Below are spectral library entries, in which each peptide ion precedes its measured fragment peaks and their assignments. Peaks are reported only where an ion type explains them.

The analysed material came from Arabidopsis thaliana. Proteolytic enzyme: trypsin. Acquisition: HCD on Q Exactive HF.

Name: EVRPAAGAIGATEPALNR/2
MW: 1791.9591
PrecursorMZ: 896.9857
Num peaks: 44
141.1017 10 int PA-CO
157.1081 10 y1-H2O
158.0920 8 y1-NH3
169.0967 22 int PA
175.1187 54 y1
201.1230 24 a2
211.1068 11 b2-H2O
228.1347 7 int LN
229.1187 9 b2
240.1338 8 int PAA
242.1492 4 int GAI
272.1345 20 y2-NH3
289.1605 7 y2
297.1545 7 int PAAG
357.2214 13 a3
367.2091 9 b3-H2O
368.1918 24 b3-NH3
385.2184 68 b3
396.2240 4 int PALN
481.2758 7 int PAAGAI
536.2793 11 b5-NH3
553.3096 19 b5
570.3348 100 y5
752.3987 17 b8
774.4178 7 y16-NH3 2+
774.9180 7 y16-NH3 2+ isotope
800.4227 7 y7
832.4641 53 y17 2+
865.4934 8 b9
887.9846 33 parent-H2O 2+
888.4807 43 parent-NH3 2+
928.4821 24 y9
993.5408 9 b11
1041.5706 17 y10
1094.5923 10 b12
1169.6410 13 y12
1195.6356 21 a13
1205.6255 4 b13-H2O
1223.6357 42 b13
1240.6576 13 y13
1311.6931 6 y14
1391.7317 13 b15
1408.7478 61 y15
1618.8398 8 b17
Est. probability: 99%

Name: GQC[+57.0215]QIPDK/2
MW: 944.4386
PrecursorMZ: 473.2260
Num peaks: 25
129.1022 14 y1-H2O
130.0862 14 y1-NH3
133.0429 11 imm. C(cam)
147.1126 25 y1
158.0922 3 a2
169.0606 28 b2-NH3
185.0917 5 int PD-CO
186.0871 23 b2
213.0866 14 int PD
244.1285 4 y2-H2O
245.1127 1 y2-NH3
262.1393 24 y2
289.0960 45 int QC[+57.0215]
328.1068 2 b3-H2O
329.0908 4 b3-NH3
341.1811 9 y3-H2O
346.1177 5 b3
359.1919 100 y3
402.1797 12 int C[+57.0215]QI
435.7102 1 y7-H2O 2+
457.1498 2 b4-NH3
583.3095 6 y5-NH3
600.3345 2 y5
743.3356 1 y6-NH3
760.3641 10 y6
Est. probability: 99%

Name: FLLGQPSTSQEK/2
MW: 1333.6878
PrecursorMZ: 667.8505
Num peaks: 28
120.0804 74 imm. F
129.1015 9 y1-H2O
147.1119 7 y1
161.0916 14 int ST-CO
171.0756 5 int ST-H2O
171.1121 10 int LG
186.0866 8 int GQ
189.0866 13 int ST
199.1796 9 int LL-CO
227.1743 6 int LL
233.1637 100 a2
258.1431 6 y2-H2O
261.1584 56 b2
299.1703 13 int LGQ
373.1693 9 int PSTS
386.2030 7 y3-H2O
387.1876 11 y3-NH3
404.2118 7 y3
491.2430 18 y4
501.2281 7 int PSTSQ
592.2896 9 y5
630.2705 7 int PSTSQE
679.3241 7 y6
758.3648 6 y7-H2O
776.3740 88 y7
887.4093 6 y8-NH3
961.4548 22 y9
1074.5386 13 y10
Est. probability: 99%

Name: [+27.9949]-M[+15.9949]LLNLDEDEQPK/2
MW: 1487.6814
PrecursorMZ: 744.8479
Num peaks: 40
129.1018 9 y1-H2O
130.0861 4 y1-NH3
147.1121 10 y1
148.0421 6 a1
176.0369 45 b1
200.1385 10 int LN-CO
217.0815 4 int DE-CO
226.1538 14 y2-H2O
228.1333 18 int LN
229.1173 4 int LD
240.0977 4 int EQ-H2O
244.1645 67 y2
245.0757 17 int DE
258.1074 3 int EQ
261.1256 80 a2
271.1098 8 b2-H2O
289.1203 100 b2
341.2171 3 int LLN
343.1608 5 int NLD
354.2121 12 y3-H2O
355.1946 21 y3-NH3
360.1017 10 int DED
372.2215 6 y3
373.1326 7 int DEQ
374.2095 10 a3
402.2035 16 b3
473.1867 4 int LDED
483.2518 6 y4-H2O
489.1455 8 int DEDE
498.2348 4 b4-H2O
501.2636 14 y4
565.3321 8 b5-CH4SO
616.2914 9 y5
629.3328 6 b5
727.3245 4 b6-NH3
860.3593 22 y7
973.4423 11 y8
1070.4611 8 y9-NH3
1087.4858 20 y9
1200.5743 4 y10
Est. probability: 90%